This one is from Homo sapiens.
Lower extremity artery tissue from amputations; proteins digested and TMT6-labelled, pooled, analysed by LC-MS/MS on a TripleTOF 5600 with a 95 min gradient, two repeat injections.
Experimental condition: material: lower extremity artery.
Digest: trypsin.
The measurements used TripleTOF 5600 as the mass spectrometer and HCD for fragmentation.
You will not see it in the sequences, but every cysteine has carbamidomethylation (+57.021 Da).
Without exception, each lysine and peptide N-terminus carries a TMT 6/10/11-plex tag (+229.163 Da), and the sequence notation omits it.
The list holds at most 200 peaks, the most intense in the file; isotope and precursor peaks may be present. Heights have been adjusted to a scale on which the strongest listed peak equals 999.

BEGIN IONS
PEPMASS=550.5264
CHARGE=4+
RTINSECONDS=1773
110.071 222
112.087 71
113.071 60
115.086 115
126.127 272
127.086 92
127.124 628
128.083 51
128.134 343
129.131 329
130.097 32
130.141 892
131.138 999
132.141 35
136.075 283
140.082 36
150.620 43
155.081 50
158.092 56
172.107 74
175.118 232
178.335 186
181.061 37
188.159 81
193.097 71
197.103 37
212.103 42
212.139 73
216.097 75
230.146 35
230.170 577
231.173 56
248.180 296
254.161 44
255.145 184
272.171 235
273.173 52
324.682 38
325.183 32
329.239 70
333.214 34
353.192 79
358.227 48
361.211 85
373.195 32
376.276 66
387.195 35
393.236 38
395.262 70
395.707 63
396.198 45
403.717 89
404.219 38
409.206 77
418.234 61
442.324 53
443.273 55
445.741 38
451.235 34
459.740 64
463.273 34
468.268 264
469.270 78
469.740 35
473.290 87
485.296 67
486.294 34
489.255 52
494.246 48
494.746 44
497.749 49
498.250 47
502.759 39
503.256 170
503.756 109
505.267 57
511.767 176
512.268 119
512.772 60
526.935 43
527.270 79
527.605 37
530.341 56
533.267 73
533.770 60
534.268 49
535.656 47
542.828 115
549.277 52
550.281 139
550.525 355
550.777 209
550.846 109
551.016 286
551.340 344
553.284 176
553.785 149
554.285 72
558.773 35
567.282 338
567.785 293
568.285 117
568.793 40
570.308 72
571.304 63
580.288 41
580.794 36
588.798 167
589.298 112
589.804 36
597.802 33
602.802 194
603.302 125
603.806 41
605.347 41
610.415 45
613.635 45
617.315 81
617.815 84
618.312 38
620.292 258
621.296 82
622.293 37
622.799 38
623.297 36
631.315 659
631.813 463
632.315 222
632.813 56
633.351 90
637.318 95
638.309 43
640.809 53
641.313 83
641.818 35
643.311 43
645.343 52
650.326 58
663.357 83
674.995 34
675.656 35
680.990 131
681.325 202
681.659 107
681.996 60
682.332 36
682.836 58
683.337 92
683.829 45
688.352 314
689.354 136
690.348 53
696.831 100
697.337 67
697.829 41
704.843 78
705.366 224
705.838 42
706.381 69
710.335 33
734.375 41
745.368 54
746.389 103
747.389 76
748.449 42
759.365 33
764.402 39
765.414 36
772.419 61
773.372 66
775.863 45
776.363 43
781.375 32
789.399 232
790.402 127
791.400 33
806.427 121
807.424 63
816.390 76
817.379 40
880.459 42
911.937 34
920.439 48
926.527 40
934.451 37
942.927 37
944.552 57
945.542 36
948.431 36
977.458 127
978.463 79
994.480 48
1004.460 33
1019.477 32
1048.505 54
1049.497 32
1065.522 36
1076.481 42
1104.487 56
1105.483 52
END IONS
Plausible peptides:
  M[+15.9949]GSNRGASQAGMTGYGRPR 0.99
Mods: oxidation on M1
Theoretical neutral mass: 2198.0636 Da
Precursor error: +5.9 ppm
Matched intensity: 44%
Bonds covered: 11 of 18
Observed mass: 2198.076 Da
Specificity: one end was not made by the enzyme
Residues whose order the peaks leave open: G2-R5, G6-A7, S8-Q9, G11-M12, G16-R17
Interpreted peaks:
131.138,reporter
130.141,reporter
127.124,reporter
230.170,cleaved tag
550.525,precursor⁴⁺
128.134,reporter
129.131,reporter
688.352,y6-NH3
136.075,immonium Y
126.127,reporter
468.268,y4-NH3
272.171,y2
789.399,y7-NH3
175.118,y1
705.366,y6
550.777,precursor⁴⁺ iso1
255.145,y2-NH3
503.256,b3-H2O
689.354,y6-NH3 iso1
790.402,y7-NH3 iso1
977.458,y9-NH3
806.427,y7
403.717,y7²⁺
978.463,y9-NH3 iso1
353.192,y6²⁺
704.843,y14²⁺
469.270,y4-NH3 iso1
216.097,GAS internal
533.267,y10²⁺
112.087,immonium R-NH3
485.296,y4
571.304,b4-CH4SO
807.424,y7 iso1
533.770,y10²⁺ iso1
158.092,y1-NH3
231.173,cleaved tag iso1
1048.505,y10-NH3
640.809,y12²⁺
273.173,y2 iso1
497.749,y9²⁺
534.268,y10²⁺ iso2
994.480,y9
920.439,y8-NH3
498.250,y9²⁺ iso1
396.198,b5²⁺
254.161,y2-H2O
643.311,b17³⁺
324.682,y5²⁺
622.799,b11-H2O²⁺
404.219,y7²⁺ iso1
1065.522,y10
623.297,b11-H2O²⁺ iso1
387.195,b5-H2O²⁺
132.141,reporter iso1
558.773,b9-H2O²⁺
675.656,b18³⁺
451.235,b7-H2O²⁺
486.294,y4 iso1
911.937,y18²⁺
791.400,y7-NH3 iso2
1004.460,b18-NH3²⁺
325.183,y5²⁺ iso1